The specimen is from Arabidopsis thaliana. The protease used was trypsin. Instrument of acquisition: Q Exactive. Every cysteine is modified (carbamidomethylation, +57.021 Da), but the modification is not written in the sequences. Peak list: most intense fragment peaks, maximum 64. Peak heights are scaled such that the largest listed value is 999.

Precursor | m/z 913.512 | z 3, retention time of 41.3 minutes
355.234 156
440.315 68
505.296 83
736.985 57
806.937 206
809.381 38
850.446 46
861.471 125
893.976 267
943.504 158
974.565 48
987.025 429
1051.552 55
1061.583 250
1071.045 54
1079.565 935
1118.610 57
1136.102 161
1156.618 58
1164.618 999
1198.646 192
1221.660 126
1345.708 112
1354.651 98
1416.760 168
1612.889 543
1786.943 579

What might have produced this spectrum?
IALIGLGQSVSSPVAFHSLGEAVATVSK [0.99]

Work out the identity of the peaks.
355.234: int ALIG
505.296: y5+
806.937: y16++
850.446: y17++
861.471: y9+
893.976: y18++
943.504: y19++
974.565: y10+
987.025: y20++
1061.583: y11+
1071.045: y22-NH3++
1079.565: y22++
1136.102: y23++
1164.618: y24++
1198.646: y12+
1345.708: y13+
1416.760: y14+
1612.889: y16+
1786.943: y18+

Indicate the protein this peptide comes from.
Leucine aminopeptidase 1 (LAP1, P30184), residues 97 to 124; the same sequence is also encoded elsewhere (other genes: 2).

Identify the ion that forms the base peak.
mz=1164.618; ion=y24++; description=the last 24 residues (GLGQSVSSPVAFHSLGEAVATVSK), charge 2+